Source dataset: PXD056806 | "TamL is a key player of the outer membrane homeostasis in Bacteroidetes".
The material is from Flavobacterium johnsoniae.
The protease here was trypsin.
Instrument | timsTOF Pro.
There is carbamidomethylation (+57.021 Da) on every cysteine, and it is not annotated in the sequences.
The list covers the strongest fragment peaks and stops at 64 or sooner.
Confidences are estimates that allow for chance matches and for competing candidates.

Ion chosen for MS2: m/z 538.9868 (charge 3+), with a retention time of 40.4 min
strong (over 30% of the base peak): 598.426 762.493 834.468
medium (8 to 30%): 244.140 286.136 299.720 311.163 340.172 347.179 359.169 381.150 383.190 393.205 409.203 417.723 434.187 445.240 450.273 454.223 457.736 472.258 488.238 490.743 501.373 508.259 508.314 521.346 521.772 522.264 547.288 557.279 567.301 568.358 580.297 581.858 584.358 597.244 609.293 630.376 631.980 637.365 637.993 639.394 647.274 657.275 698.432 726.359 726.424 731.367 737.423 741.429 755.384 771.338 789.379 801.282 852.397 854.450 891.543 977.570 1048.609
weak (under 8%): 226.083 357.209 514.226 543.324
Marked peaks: 501.37 y4, 598.43 y5, 299.72 y5^2+, 977.57 y8, 1048.61 y9, 357.21 b3, 854.45 b8, 726.42 b13-NH3^2+
Putative peptide: VKEPIASEYPLIKK (90%)
Modified residues: none; Chemical formula: C76H127N17O21; Precursor error: -0.4 ppm; Explained intensity: 17%; Bonds covered: 6 of 13; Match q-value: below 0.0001; Precursor neutral mass: 1613.939 Da